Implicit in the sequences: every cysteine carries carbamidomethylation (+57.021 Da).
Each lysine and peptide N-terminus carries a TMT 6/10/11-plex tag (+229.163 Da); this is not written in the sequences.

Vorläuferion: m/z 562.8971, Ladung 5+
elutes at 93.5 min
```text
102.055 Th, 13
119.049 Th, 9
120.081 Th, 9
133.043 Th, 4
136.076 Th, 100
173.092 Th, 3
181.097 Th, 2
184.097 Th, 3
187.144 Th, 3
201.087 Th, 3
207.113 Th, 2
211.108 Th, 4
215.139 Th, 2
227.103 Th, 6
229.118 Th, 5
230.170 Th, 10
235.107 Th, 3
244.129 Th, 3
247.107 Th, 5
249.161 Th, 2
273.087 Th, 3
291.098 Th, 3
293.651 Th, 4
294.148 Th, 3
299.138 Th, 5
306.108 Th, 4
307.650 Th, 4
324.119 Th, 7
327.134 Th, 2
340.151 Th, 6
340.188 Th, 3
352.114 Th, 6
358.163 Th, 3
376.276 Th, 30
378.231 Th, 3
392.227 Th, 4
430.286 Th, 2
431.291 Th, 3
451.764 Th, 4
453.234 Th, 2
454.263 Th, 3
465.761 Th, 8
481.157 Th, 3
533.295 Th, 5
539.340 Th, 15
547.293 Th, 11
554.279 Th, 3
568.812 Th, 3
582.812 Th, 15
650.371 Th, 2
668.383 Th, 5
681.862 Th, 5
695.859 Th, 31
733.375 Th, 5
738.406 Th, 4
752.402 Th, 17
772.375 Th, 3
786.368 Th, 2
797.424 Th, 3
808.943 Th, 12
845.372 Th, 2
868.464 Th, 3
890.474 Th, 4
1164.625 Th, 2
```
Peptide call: RHPYFYAPELLYYAEEYK
Probability correct: 99%
Molecular formula: C131[13C]8H194N26[15N]2O34; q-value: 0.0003; Protein: Albumin (ALB, P49064); Protein positions: 169-186; Protein's organism: Felis catus
Peak labels:
E immonium	102.055
F immonium	120.081
Y immonium	136.076
AE-28 internal	173.092
AE internal	201.087
YA-28 internal	207.113
PE internal	227.103
tag ion	230.170
YA internal	235.107
YY-28 internal	299.138
YY internal	327.134
PEL internal	340.188
y1	376.276
b4^2+	392.227
b5^2+	465.761
y2	539.340
b6^2+	547.293
b7^2+	582.812
y3-18	650.371
y3	668.383
b9^2+	695.859
b10^2+	752.402
y4	797.424
b11^2+	808.943
y5	868.464
b12^2+	890.474
b7	1164.625

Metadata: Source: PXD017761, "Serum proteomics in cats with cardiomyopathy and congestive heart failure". The origin of the sample is Felis catus. Conditions of this sample: material: serum. The protease here was trypsin. Data were collected on Q Exactive.